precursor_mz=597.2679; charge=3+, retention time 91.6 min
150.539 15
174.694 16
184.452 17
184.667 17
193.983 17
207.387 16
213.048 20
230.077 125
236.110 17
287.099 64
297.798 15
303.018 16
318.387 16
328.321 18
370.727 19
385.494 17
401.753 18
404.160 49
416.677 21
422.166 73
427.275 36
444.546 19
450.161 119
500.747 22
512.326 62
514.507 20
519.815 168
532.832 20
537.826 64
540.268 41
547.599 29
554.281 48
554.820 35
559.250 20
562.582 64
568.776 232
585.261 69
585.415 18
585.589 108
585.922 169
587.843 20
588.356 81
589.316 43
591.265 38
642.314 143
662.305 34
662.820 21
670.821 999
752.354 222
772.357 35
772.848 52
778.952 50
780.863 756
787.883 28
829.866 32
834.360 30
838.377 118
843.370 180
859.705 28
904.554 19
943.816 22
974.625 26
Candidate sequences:
  NDGYGFGSDRFGRDLN - 0.90
Formula: C76H108N24O27
Calculated monoisotopic mass: 1788.7816 Da
Intensity explained: 62%
Cleavages seen: 7 of 15
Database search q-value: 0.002
Residues the ladder does not order: S8-N16
Fragment assignments: 540.27 [y9++], 568.78 [y10++], 642.31 [y11++], 670.82 [y12++], 752.35 [y13++], 780.86 [y14++], 838.38 [y15++], 559.25 [y15+++], 230.08 [b2+], 287.10 [b3+], 450.16 [b4+], 662.31 [y12-NH3++], 772.36 [y14-NH3++], 829.87 [y15-NH3++], 213.05 [b2-NH3+], 422.17 [a4+], 591.27 [p-H2O+++]

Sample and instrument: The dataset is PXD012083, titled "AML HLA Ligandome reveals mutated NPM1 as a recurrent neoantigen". Sample source (organism): Homo sapiens. The peptides went into the measurement without being digested by a protease. Fragmentation was done with CID.